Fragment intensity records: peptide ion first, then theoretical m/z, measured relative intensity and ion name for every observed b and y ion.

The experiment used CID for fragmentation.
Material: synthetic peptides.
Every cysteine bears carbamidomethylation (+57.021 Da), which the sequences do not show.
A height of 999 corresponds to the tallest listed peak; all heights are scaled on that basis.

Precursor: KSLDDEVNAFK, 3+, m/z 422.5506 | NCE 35
Mz 147.1128 Int 34 y1, Mz 165.1128 Int 2 b3++, Mz 183.1128 Int 18 y3++,
Mz 216.1343 Int 9 b2, Mz 240.1343 Int 116 y4++, Mz 280.1397 Int 31 b5++,
Mz 289.6685 Int 190 y5++, Mz 294.1812 Int 92 y2, Mz 329.2183 Int 48 b3,
Mz 344.6610 Int 289 b6++, Mz 354.1898 Int 18 y6++, Mz 365.2183 Int 190 y3,
Mz 394.1953 Int 453 b7++, Mz 444.2453 Int 97 b4, Mz 451.2167 Int 103 b8++,
Mz 469.2167 Int 15 y8++, Mz 479.2613 Int 999 y4, Mz 486.7353 Int 115 b9++,
Mz 525.7587 Int 12 y9++, Mz 559.2722 Int 115 b5, Mz 560.2695 Int 96 b10++,
Mz 569.2748 Int 67 y10++, Mz 578.3297 Int 431 y5, Mz 688.3148 Int 552 b6,
Mz 707.3723 Int 18 y6, Mz 787.3832 Int 54 b7, Mz 822.3992 Int 2 y7,
Mz 901.4261 Int 4 b8, Mz 937.4261 Int 4 y8, Mz 972.4633 Int 12 b9

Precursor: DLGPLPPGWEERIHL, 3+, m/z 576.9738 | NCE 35
Mz 191.6261 Int 1 y3++, Mz 229.1183 Int 109 b2, Mz 269.1608 Int 5 y2,
Mz 269.6766 Int 5 y4++, Mz 286.1397 Int 49 b3, Mz 334.1979 Int 4 y5++,
Mz 382.2449 Int 2 y3, Mz 383.1925 Int 6 b4, Mz 398.7192 Int 1 y6++,
Mz 491.7589 Int 4 y7++, Mz 496.2766 Int 49 b5, Mz 520.2696 Int 15 y8++,
Mz 568.7960 Int 18 y9++, Mz 593.3293 Int 2 b6, Mz 617.3224 Int 326 y10++,
Mz 667.3886 Int 5 y5, Mz 673.8644 Int 27 y11++, Mz 674.3383 Int 26 b12++,
Mz 690.3821 Int 2 b7, Mz 722.3908 Int 295 y12++, Mz 730.8802 Int 3 b13++,
Mz 747.4036 Int 2 b8, Mz 750.9016 Int 999 y13++, Mz 796.4312 Int 3 y6,
Mz 799.4097 Int 29 b14++, Mz 807.4435 Int 4 y14++, Mz 933.4828 Int 1 b9,
Mz 982.5105 Int 2 y7, Mz 1039.5320 Int 1 y8, Mz 1062.5255 Int 1 b10,
Mz 1136.5847 Int 1 y9, Mz 1191.5681 Int 1 b11, Mz 1233.6375 Int 1 y10,
Mz 1347.6692 Int 1 b12

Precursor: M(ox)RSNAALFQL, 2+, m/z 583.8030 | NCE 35
Mz 260.1605 Int 153 y2, Mz 304.1438 Int 16 b2, Mz 324.1501 Int 13 b6++,
Mz 380.6922 Int 87 b7++, Mz 391.1758 Int 25 b3, Mz 407.2289 Int 295 y3,
Mz 454.2263 Int 565 b8++, Mz 505.2188 Int 29 b4, Mz 510.2853 Int 64 y9++,
Mz 518.2557 Int 774 b9++, Mz 520.3130 Int 116 y4, Mz 576.2559 Int 71 b5,
Mz 591.3501 Int 16 y5, Mz 647.2930 Int 248 b6, Mz 662.3872 Int 10 y6,
Mz 760.3770 Int 999 b7, Mz 776.4301 Int 7 y7, Mz 863.4622 Int 19 y8,
Mz 907.4454 Int 485 b8, Mz 1019.5632 Int 1 y9, Mz 1035.5040 Int 19 b9

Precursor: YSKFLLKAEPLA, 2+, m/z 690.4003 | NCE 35
Mz 203.1390 Int 9 y2, Mz 251.1026 Int 12 b2, Mz 300.1918 Int 488 y3,
Mz 371.2289 Int 7 y7++, Mz 379.1976 Int 141 b3, Mz 429.2344 Int 26 y4,
Mz 476.2867 Int 12 b8++, Mz 500.2715 Int 15 y5, Mz 501.3051 Int 3 y9++,
Mz 526.2660 Int 333 b4, Mz 540.8080 Int 43 b9++, Mz 565.3526 Int 386 y10++,
Mz 589.3344 Int 185 b10++, Mz 608.8687 Int 116 y11++, Mz 628.3665 Int 542 y6,
Mz 639.3501 Int 202 b5, Mz 645.8765 Int 999 b11++, Mz 741.4505 Int 398 y7,
Mz 752.4341 Int 330 b6, Mz 854.5346 Int 424 y8, Mz 880.5291 Int 127 b7,
Mz 951.5662 Int 130 b8, Mz 1001.6030 Int 559 y9, Mz 1080.6088 Int 742 b9,
Mz 1129.6980 Int 22 y10, Mz 1177.6616 Int 19 b10

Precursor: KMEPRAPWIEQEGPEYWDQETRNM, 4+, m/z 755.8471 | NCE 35
Mz 260.1427 Int 1 b2, Mz 264.1013 Int 58 y2, Mz 270.8145 Int 2 b7+++,
Mz 321.6732 Int 2 b5++, Mz 325.6500 Int 1 y5++, Mz 357.1918 Int 6 b6++,
Mz 389.1853 Int 21 b3, Mz 389.6793 Int 21 y6++, Mz 420.2024 Int 67 y3,
Mz 447.1927 Int 15 y7++, Mz 456.2361 Int 1 b11+++, Mz 486.2381 Int 13 b4,
Mz 498.7578 Int 12 b8++, Mz 499.2502 Int 18 b12+++, Mz 518.2574 Int 10 b13+++,
Mz 521.2501 Int 153 y4, Mz 540.2324 Int 41 y8++, Mz 550.6083 Int 8 b14+++,
Mz 555.2999 Int 24 b9++, Mz 593.6225 Int 98 b15+++, Mz 619.8212 Int 25 b10++,
Mz 621.7640 Int 47 y9++, Mz 642.3392 Int 32 b5, Mz 647.9770 Int 198 b16+++,
Mz 650.2927 Int 100 y5, Mz 683.8505 Int 27 b11++, Mz 686.2853 Int 60 y10++,
Mz 710.0034 Int 305 b17+++, Mz 713.3763 Int 13 b6, Mz 734.8117 Int 32 y11++,
Mz 748.3457 Int 23 b18+++, Mz 748.3718 Int 23 b12++, Mz 763.3224 Int 5 y12++,
Mz 776.8824 Int 122 b13++, Mz 778.3512 Int 104 y6, Mz 791.0319 Int 87 b19+++,
Mz 810.4291 Int 3 b7, Mz 825.4089 Int 15 b14++, Mz 834.0461 Int 417 b20+++,
Mz 878.0677 Int 17 y21+++, Mz 889.9302 Int 377 b15++, Mz 891.8730 Int 19 y14++,
Mz 893.3782 Int 119 y7, Mz 919.7624 Int 999 b22+++, Mz 956.3943 Int 4 y15++,
Mz 964.7620 Int 56 y23+++, Mz 971.4618 Int 543 b16++, Mz 996.5084 Int 9 b8,
Mz 1012.9363 Int 14 y16++, Mz 1064.5015 Int 139 b17++, Mz 1079.4575 Int 43 y8,
Mz 1109.5924 Int 5 b9, Mz 1122.0149 Int 95 b18++, Mz 1154.5024 Int 2 y18++,
Mz 1186.0442 Int 24 b19++, Mz 1238.6350 Int 3 b10, Mz 1242.5208 Int 15 y9,
Mz 1250.5656 Int 15 b20++, Mz 1268.0715 Int 1 y20++, Mz 1301.0894 Int 1 b21++,
Mz 1525.6376 Int 1 y12, Mz 1552.7577 Int 1 b13

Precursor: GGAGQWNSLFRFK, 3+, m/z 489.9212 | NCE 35
Mz 147.1128 Int 1 y1, Mz 186.0873 Int 42 b3, Mz 243.1088 Int 21 b4,
Mz 294.1812 Int 2 y2, Mz 299.1790 Int 6 y4++, Mz 355.7210 Int 8 y5++,
Mz 371.1674 Int 33 b5, Mz 399.2371 Int 15 y6++, Mz 450.2823 Int 1 y3,
Mz 456.2585 Int 69 y7++, Mz 549.2982 Int 247 y8++, Mz 557.2466 Int 7 b6,
Mz 597.3508 Int 20 y4, Mz 613.3275 Int 223 y9++, Mz 641.8382 Int 999 y10++,
Mz 661.3254 Int 4 b12++, Mz 671.2896 Int 2 b7, Mz 677.3568 Int 498 y11++,
Mz 705.8675 Int 10 y12++, Mz 710.4348 Int 4 y5, Mz 758.3217 Int 4 b8,
Mz 797.4669 Int 1 y6, Mz 871.4057 Int 2 b9, Mz 1097.5891 Int 1 y8,
Mz 1174.5752 Int 1 b11, Mz 1225.6477 Int 1 y9

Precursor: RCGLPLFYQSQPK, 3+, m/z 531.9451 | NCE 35
Mz 159.0732 Int 1 b2++, Mz 230.1317 Int 10 y4++, Mz 244.1259 Int 263 b4++,
Mz 244.1656 Int 263 y2, Mz 292.6523 Int 147 b5++, Mz 294.1610 Int 45 y5++,
Mz 317.1390 Int 3 b2, Mz 349.1943 Int 83 b6++, Mz 372.2242 Int 133 y3,
Mz 374.1605 Int 16 b3, Mz 375.6927 Int 281 y6++, Mz 422.7285 Int 902 b7++,
Mz 449.2269 Int 445 y7++, Mz 459.2562 Int 369 y4, Mz 487.2446 Int 147 b4,
Mz 504.2602 Int 531 b8++, Mz 505.7689 Int 21 y8++, Mz 554.2953 Int 106 y9++,
Mz 568.2895 Int 524 b9++, Mz 584.2973 Int 8 b5, Mz 587.3148 Int 343 y5,
Mz 611.8055 Int 218 b10++, Mz 675.8348 Int 999 b11++, Mz 697.3814 Int 310 b6,
Mz 719.3634 Int 8 y12++, Mz 724.3612 Int 34 b12++, Mz 750.3781 Int 428 y6,
Mz 844.4498 Int 274 b7, Mz 897.4465 Int 137 y7, Mz 1007.5131 Int 26 b8,
Mz 1010.5306 Int 5 y8, Mz 1107.5834 Int 4 y9

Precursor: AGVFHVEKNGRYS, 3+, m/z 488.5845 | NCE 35
Mz 213.1108 Int 19 y3++, Mz 228.1343 Int 101 b3, Mz 269.1132 Int 16 y2,
Mz 298.6430 Int 59 y5++, Mz 306.1686 Int 7 b6++, Mz 362.6905 Int 147 y6++,
Mz 375.2027 Int 116 b4, Mz 425.2143 Int 30 y3, Mz 427.2118 Int 250 y7++,
Mz 434.7374 Int 75 b8++, Mz 476.7460 Int 337 y8++, Mz 482.2358 Int 293 y4,
Mz 512.2616 Int 46 b5, Mz 520.2696 Int 8 b10++, Mz 545.2755 Int 999 y9++,
Mz 596.2787 Int 279 y5, Mz 598.3202 Int 43 b11++, Mz 611.3300 Int 94 b6,
Mz 618.8096 Int 942 y10++, Mz 668.3439 Int 511 y11++, Mz 679.8518 Int 204 b12++,
Mz 696.8546 Int 659 y12++, Mz 724.3737 Int 61 y6, Mz 740.3726 Int 143 b7,
Mz 853.4163 Int 48 y7, Mz 868.4676 Int 40 b8, Mz 952.4847 Int 34 y8,
Mz 1089.5436 Int 1 y9, Mz 1236.6119 Int 1 y10

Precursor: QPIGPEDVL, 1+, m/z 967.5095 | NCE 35
Mz 339.2027 Int 29 b3, Mz 396.2242 Int 9 b4, Mz 572.2926 Int 126 y5,
Mz 622.3195 Int 57 b6, Mz 629.3141 Int 546 y6, Mz 737.3464 Int 199 b7,
Mz 742.3981 Int 225 y7, Mz 836.4149 Int 999 b8, Mz 839.4509 Int 41 y8

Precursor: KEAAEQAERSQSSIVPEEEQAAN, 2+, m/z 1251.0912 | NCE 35
Mz 400.2191 Int 4 b4, Mz 403.1936 Int 3 y4, Mz 529.2617 Int 13 b5,
Mz 532.2361 Int 3 y5, Mz 657.3203 Int 5 b6, Mz 658.3155 Int 2 b12++,
Mz 661.2787 Int 4 y6, Mz 728.3574 Int 8 b7, Mz 758.3735 Int 10 b14++,
Mz 790.3214 Int 2 y7, Mz 807.9077 Int 12 b15++, Mz 822.8948 Int 1 y15++,
Mz 856.4341 Int 3 b16++, Mz 857.4000 Int 19 b8, Mz 887.3741 Int 337 y8,
Mz 887.4161 Int 337 y16++, Mz 920.9554 Int 14 b17++, Mz 922.9347 Int 1 y17++,
Mz 985.4767 Int 31 b18++, Mz 986.4425 Int 80 y9, Mz 1013.5010 Int 28 b9,
Mz 1049.9980 Int 42 b19++, Mz 1051.4852 Int 4 y19++, Mz 1087.0038 Int 15 y20++,
Mz 1099.5266 Int 14 y10, Mz 1100.5331 Int 24 b10, Mz 1114.0273 Int 65 b20++,
Mz 1149.5459 Int 97 b21++, Mz 1185.0645 Int 256 b22++, Mz 1186.5586 Int 34 y11,
Mz 1228.5917 Int 62 b11, Mz 1273.5907 Int 5 y12, Mz 1315.6237 Int 32 b12,
Mz 1401.6492 Int 4 y13, Mz 1402.6558 Int 23 b13, Mz 1488.6813 Int 12 y14,
Mz 1515.7397 Int 182 b14, Mz 1614.8082 Int 999 b15, Mz 1644.7823 Int 22 y15,
Mz 1711.8610 Int 9 b16, Mz 1773.8250 Int 8 y16, Mz 1840.9036 Int 28 b17,
Mz 1844.8621 Int 9 y17, Mz 1969.9462 Int 18 b18, Mz 1972.9207 Int 8 y18

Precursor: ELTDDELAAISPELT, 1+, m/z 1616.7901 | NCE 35
Mz 459.2086 Int 7 b4, Mz 459.2449 Int 7 y4, Mz 546.2770 Int 14 y5,
Mz 574.2355 Int 18 b5, Mz 659.3610 Int 15 y6, Mz 703.2781 Int 9 b6,
Mz 730.3981 Int 48 y7, Mz 801.4352 Int 65 y8, Mz 816.3622 Int 36 b7,
Mz 887.3993 Int 119 b8, Mz 914.5193 Int 40 y9, Mz 958.4364 Int 513 b9,
Mz 1043.5619 Int 77 y10, Mz 1071.5204 Int 999 b10, Mz 1158.5525 Int 581 b11,
Mz 1158.5889 Int 581 y11, Mz 1255.6052 Int 15 b12, Mz 1374.6635 Int 3 y13,
Mz 1384.6478 Int 140 b13, Mz 1487.7476 Int 40 y14, Mz 1497.7319 Int 442 b14

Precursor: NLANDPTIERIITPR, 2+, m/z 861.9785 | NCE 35
Mz 272.1717 Int 7 y2, Mz 299.1714 Int 3 b3, Mz 373.2194 Int 8 y3,
Mz 413.2143 Int 1 b4, Mz 442.7693 Int 4 y7++, Mz 486.3035 Int 8 y4,
Mz 499.3113 Int 3 y8++, Mz 528.2413 Int 5 b5, Mz 549.8351 Int 3 y9++,
Mz 598.3615 Int 999 y10++, Mz 619.3304 Int 1 b11++, Mz 625.2940 Int 2 b6,
Mz 655.8750 Int 5 y11++, Mz 675.8724 Int 1 b12++, Mz 712.8964 Int 3 y12++,
Mz 726.3417 Int 4 b7, Mz 726.3963 Int 4 b13++, Mz 748.4150 Int 12 y13++,
Mz 755.4886 Int 25 y6, Mz 804.9570 Int 9 y14++, Mz 884.5312 Int 2 y7,
Mz 968.4683 Int 5 b9, Mz 997.6153 Int 2 y8, Mz 1098.6630 Int 2 y9,
Mz 1124.5695 Int 6 b10, Mz 1195.7157 Int 13 y10, Mz 1237.6536 Int 3 b11,
Mz 1310.7427 Int 1 y11, Mz 1350.7375 Int 10 b12, Mz 1424.7856 Int 1 y12,
Mz 1451.7853 Int 9 b13, Mz 1495.8228 Int 1 y13, Mz 1548.8380 Int 4 b14

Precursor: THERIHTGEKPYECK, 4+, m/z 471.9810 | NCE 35
Mz 147.1128 Int 24 y1, Mz 154.0754 Int 1 y2++, Mz 175.4240 Int 8 b4+++,
Mz 213.1187 Int 3 b5+++, Mz 218.5967 Int 4 y3++, Mz 239.1139 Int 360 b2,
Mz 262.6324 Int 30 b4++, Mz 275.4706 Int 4 y6+++, Mz 292.4876 Int 5 b7+++,
Mz 300.1283 Int 7 y4++, Mz 307.1435 Int 334 y2, Mz 311.4948 Int 5 b8+++,
Mz 318.4847 Int 1 y7+++, Mz 319.1745 Int 25 b5++, Mz 337.4919 Int 15 y8+++,
Mz 348.6547 Int 973 y5++, Mz 354.5089 Int 18 b9+++, Mz 368.1565 Int 91 b3,
Mz 371.1745 Int 28 y9+++, Mz 387.7039 Int 241 b6++, Mz 397.2073 Int 53 b10+++,
Mz 412.7022 Int 69 y6++, Mz 416.8608 Int 85 y10+++, Mz 429.5582 Int 175 b11+++,
Mz 436.1860 Int 128 y3, Mz 438.2278 Int 122 b7++, Mz 466.7385 Int 15 b8++,
Mz 477.2235 Int 28 y7++, Mz 483.9126 Int 36 b12+++, Mz 505.7342 Int 93 y8++,
Mz 506.5892 Int 349 y12+++, Mz 524.2576 Int 65 b4, Mz 526.9268 Int 231 b13+++,
Mz 531.2598 Int 391 b9++, Mz 549.6033 Int 999 y13+++, Mz 556.2581 Int 441 y9++,
Mz 580.2704 Int 370 b14+++, Mz 595.2897 Int 332 y14+++, Mz 595.3073 Int 332 b10++,
Mz 599.2494 Int 248 y4, Mz 624.7875 Int 97 y10++, Mz 637.3416 Int 77 b5,
Mz 681.3295 Int 15 y11++, Mz 696.3021 Int 390 y5, Mz 725.3653 Int 12 b12++,
Mz 774.4006 Int 68 b6, Mz 789.8866 Int 30 b13++, Mz 824.3971 Int 29 y6,
Mz 869.9019 Int 1 b14++, Mz 875.4482 Int 10 b7, Mz 892.4308 Int 1 y14++,
Mz 932.4697 Int 7 b8, Mz 953.4397 Int 3 y7, Mz 1010.4612 Int 7 y8,
Mz 1061.5123 Int 25 b9

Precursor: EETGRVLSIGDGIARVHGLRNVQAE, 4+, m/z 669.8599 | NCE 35
Mz 219.0975 Int 12 y2, Mz 259.0925 Int 8 b2, Mz 287.1350 Int 1 b5++,
Mz 336.6692 Int 1 b6++, Mz 341.8492 Int 7 y9+++, Mz 347.1561 Int 3 y3,
Mz 360.1401 Int 1 b3, Mz 374.8720 Int 2 y10+++, Mz 393.2112 Int 7 b7++,
Mz 415.2299 Int 2 y7++, Mz 417.1616 Int 1 b4, Mz 426.9057 Int 5 y11+++,
Mz 436.7273 Int 6 b8++, Mz 443.7407 Int 4 y8++, Mz 446.2245 Int 2 y4,
Mz 450.5847 Int 3 y12+++, Mz 488.2794 Int 8 y13+++, Mz 493.2693 Int 17 b9++,
Mz 507.2866 Int 84 y14+++, Mz 512.2701 Int 1 y9++, Mz 518.9460 Int 3 b15+++,
Mz 521.7800 Int 10 b10++, Mz 545.6289 Int 110 y15+++, Mz 551.9688 Int 4 b16+++,
Mz 560.2675 Int 4 y5, Mz 564.6360 Int 319 y16+++, Mz 573.2627 Int 13 b5,
Mz 579.2935 Int 10 b11++, Mz 597.6551 Int 15 b17+++, Mz 602.3307 Int 158 y17+++,
Mz 616.6623 Int 9 b18+++, Mz 631.3414 Int 55 y18+++, Mz 639.8549 Int 17 y11++,
Mz 654.3569 Int 87 b19+++, Mz 672.3311 Int 2 b6, Mz 675.3735 Int 57 y12++,
Mz 699.8648 Int 9 b14++, Mz 702.0589 Int 11 y20+++, Mz 706.3906 Int 4 b20+++,
Mz 716.3686 Int 12 y6, Mz 744.4050 Int 25 b21+++, Mz 754.0926 Int 10 y21+++,
Mz 760.4262 Int 113 y14++, Mz 773.0998 Int 25 y22+++, Mz 777.9153 Int 17 b15++,
Mz 785.4152 Int 21 b7, Mz 817.9397 Int 360 y15++, Mz 820.1140 Int 61 b23+++,
Mz 827.4496 Int 8 b16++, Mz 829.4526 Int 11 y7, Mz 843.7930 Int 53 b24+++,
Mz 846.4504 Int 999 y16++, Mz 849.7965 Int 18 y24+++, Mz 872.4472 Int 35 b8,
Mz 886.4741 Int 18 y8, Mz 895.9790 Int 3 b17++, Mz 902.9925 Int 78 y17++,
Mz 924.4897 Int 3 b18++, Mz 946.5085 Int 184 y18++, Mz 985.5313 Int 15 b9,
Mz 1023.5330 Int 2 y9, Mz 1042.5527 Int 10 b10, Mz 1052.5847 Int 1 y20++,
Mz 1122.6014 Int 2 y10, Mz 1130.6353 Int 1 y21++, Mz 1157.5797 Int 6 b11,
Mz 1209.6698 Int 1 y23++, Mz 1214.6012 Int 1 b12, Mz 1462.8237 Int 1 y13